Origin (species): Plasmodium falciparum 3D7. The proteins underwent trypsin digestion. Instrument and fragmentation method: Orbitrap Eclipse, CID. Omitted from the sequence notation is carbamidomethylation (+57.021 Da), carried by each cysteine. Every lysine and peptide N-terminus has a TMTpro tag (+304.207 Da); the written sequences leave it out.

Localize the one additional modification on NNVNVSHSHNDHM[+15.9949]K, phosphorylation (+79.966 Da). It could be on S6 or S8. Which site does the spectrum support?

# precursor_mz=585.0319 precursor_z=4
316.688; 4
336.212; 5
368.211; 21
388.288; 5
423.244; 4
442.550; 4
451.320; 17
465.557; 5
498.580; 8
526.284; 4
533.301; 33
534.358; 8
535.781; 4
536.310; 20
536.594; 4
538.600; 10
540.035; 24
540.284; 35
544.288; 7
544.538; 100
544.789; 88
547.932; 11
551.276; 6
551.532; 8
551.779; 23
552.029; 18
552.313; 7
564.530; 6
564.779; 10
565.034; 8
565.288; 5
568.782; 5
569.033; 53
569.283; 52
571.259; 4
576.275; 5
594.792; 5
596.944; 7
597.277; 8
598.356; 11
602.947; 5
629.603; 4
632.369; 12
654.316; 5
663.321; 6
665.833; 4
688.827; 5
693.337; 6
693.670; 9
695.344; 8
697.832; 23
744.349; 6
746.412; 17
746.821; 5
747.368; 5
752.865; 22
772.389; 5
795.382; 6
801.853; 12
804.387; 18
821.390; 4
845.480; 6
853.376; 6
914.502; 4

With the modification at S6, the peptide reads NNVNVS[+79.9663]HSHNDHM[+15.9949]K. Compatible with y8+++ at 442.550, y7++ at 594.792 and y8++ at 663.321: S6. Not compatible: S8.

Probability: 95%
Annotated peaks: 569.033 (parent-CH4SO++++), 569.283 (parent-CH4SO++++ M+1), 533.301 (b2), 697.832 (y9-H3PO4++), 752.865 (b11-H3PO4++), 368.211 (y3++), 804.387 (y11-H3PO4++), 451.320 (y1), 746.412 (b4), 632.369 (b3), 801.853 (b11++), 598.356 (y2), 534.358 (y2-CH4SO), 853.376 (y11++), 845.480 (b5), 663.321 (y8++), 551.276 (y6++), 746.821 (y9++), 336.212 (y3-CH4SO++), 747.368 (y10-H3PO4++), 654.316 (y8-H2O++), 594.792 (y7++), 526.284 (b7-H3PO4++), 442.550 (y8+++), 821.390 (b12-H3PO4++), 629.603 (b13+++), 914.502 (b6-H3PO4)